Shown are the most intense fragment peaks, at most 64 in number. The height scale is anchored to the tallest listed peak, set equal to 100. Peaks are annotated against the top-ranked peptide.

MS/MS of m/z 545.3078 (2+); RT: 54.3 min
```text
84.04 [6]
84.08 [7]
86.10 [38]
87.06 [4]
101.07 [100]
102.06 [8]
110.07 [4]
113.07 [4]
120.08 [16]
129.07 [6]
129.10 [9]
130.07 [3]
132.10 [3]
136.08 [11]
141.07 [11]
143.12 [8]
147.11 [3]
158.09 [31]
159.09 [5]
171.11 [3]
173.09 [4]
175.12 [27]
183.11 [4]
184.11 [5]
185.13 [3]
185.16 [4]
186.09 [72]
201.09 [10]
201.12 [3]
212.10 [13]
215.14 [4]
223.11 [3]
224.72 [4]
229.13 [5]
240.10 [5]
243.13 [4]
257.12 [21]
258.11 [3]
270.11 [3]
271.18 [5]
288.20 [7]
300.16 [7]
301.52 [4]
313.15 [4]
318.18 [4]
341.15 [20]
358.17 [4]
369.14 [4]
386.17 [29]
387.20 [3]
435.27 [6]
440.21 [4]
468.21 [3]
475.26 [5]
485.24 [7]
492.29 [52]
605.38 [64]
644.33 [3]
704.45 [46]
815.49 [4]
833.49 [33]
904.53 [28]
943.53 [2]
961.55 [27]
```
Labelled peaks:
imm E-18: 84.04
imm L/I: 86.10
a1: 101.07
imm E: 102.06
imm F: 120.08
b1: 129.07
int. LG-28: 143.12
a2: 158.09
int. LG: 171.11
int. AE-28: 173.09
y1: 175.12
b2: 186.09
int. AE: 201.09
a3: 229.13
int. GAE-18: 240.10
b3: 257.12
int. GAE: 258.11
y2-17: 271.18
y2: 288.20
int. AEV: 300.16
int. LGF: 318.18
a4: 358.17
b4: 386.17
y3: 435.27
y4-17: 475.26
b5: 485.24
y4: 492.29
y5: 605.38
y6: 704.45
y7: 833.49
y8: 904.53
y9-18: 943.53
y9: 961.55
What it could be:
1. (cam)-AGAEVLGFLR, probability 0.85
Modified residues: carbamidomethylation on the N-terminus | Theoretical neutral mass: 1088.5978 Da | Share of listed intensity explained: 81% | Backbone bonds with an ion: 9 of 9 | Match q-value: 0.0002 | From protein: ABC transporter ATP-binding protein (OGH68_14380, A0ABY6I6B7) | Residues: 193-202 | Organism: Streptomyces peucetius

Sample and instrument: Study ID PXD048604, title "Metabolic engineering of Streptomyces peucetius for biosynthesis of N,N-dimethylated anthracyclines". Sample origin: Streptomyces peucetius subsp. caesius. Proteins were subjected to digestion with trypsin. These are HCD spectra acquired on Q Exactive HF.